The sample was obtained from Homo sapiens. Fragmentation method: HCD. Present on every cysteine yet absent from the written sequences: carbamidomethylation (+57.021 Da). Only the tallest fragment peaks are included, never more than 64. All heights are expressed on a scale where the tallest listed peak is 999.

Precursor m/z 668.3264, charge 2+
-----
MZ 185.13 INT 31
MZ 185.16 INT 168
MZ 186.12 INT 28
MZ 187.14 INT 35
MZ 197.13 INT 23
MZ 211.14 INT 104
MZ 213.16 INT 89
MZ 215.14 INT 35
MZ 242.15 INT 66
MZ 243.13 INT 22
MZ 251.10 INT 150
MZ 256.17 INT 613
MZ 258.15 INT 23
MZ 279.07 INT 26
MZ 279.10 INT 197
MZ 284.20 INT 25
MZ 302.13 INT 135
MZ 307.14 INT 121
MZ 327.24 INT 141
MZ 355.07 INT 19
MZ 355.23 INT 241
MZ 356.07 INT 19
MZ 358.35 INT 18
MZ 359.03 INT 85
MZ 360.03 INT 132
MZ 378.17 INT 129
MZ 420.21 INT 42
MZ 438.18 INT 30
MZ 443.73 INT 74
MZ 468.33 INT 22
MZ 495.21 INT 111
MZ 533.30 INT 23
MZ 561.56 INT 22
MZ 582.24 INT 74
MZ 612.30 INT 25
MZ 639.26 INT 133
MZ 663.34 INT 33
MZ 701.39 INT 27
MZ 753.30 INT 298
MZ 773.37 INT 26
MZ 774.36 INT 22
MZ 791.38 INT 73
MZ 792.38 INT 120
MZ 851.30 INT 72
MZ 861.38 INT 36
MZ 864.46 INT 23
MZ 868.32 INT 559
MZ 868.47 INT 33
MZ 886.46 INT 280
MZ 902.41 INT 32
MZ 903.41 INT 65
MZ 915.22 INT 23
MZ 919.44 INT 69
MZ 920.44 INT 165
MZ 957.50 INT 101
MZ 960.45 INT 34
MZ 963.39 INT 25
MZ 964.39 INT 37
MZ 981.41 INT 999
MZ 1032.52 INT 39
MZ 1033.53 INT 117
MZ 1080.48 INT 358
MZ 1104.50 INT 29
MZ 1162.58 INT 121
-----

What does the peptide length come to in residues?
Number of residues: 12.

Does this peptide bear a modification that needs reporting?
Yes, it bears carbamylation on the N-terminus.

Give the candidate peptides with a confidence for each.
{"(carb)-VLVIDNGSGMCK": "very high, 99%"}

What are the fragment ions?
185.16,internal-LV-CO
213.16,internal-LV
256.17,b2
307.14,y2
327.24,a3
355.23,b3
438.18,y3
495.21,y4
582.24,y5
639.26,y6
753.30,y7
851.30,y8-NH3
868.32,y8
963.39,y9-H2O
964.39,y9-NH3
981.41,y9
1080.48,y10
Likely interfering peptide: TAELQEELSGEK, charge 2, m/z 667.33; its peaks: b3 302.13, y4 420.21, y7 791.38, y8 919.44, y9 1032.52